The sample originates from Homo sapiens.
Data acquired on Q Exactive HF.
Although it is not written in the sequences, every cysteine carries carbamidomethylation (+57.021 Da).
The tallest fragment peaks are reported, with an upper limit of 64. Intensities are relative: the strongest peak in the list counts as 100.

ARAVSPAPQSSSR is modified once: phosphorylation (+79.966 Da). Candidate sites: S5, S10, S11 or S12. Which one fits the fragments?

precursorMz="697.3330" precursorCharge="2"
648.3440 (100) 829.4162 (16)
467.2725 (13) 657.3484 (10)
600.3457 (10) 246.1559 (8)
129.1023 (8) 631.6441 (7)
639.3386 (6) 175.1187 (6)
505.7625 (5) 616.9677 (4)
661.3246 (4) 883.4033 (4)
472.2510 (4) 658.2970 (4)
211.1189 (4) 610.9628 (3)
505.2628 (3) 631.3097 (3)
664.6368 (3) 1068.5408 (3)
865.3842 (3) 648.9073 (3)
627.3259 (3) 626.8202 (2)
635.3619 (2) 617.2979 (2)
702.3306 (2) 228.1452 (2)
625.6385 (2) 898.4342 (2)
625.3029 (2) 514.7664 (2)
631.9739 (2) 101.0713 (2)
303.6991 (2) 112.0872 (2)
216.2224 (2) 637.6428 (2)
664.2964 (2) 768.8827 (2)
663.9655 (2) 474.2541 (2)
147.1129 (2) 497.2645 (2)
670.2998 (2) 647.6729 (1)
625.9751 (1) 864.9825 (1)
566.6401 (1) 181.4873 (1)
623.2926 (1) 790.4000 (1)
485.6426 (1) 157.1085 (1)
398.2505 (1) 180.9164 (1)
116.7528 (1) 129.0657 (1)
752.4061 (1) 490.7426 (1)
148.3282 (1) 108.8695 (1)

Placement on S5 fits y6+ at 661.3246 and y8+ at 829.4162; placement on S10 does not. With the modification on S5 there is a fit to y6+ at 661.3246 and y8+ at 829.4162; with it on S11 there is not. Localization to S5 is in line with y6+ at 661.3246 and y8+ at 829.4162; localization to S12 is not. It is on S5, making the peptide ARAVS[Phospho]PAPQSSSR.

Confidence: 99%
Fragment assignments: 101.0713 is immonium Q | 112.0872 is immonium R-NH3 | 157.1085 is y1-H2O+ | 175.1187 is y1+ | 211.1189 is b2-NH3+ | 228.1452 is b2+ | 398.2505 is b4+ | 467.2725 is b5-H3PO4+ | 474.2541 is b10-H3PO4++ | 635.3619 is b7-H3PO4+ | 648.3440 is p-H3PO4++ | 661.3246 is y6+ | 829.4162 is y8+ | 898.4342 is y9-H3PO4+ | 1068.5408 is y11-H3PO4+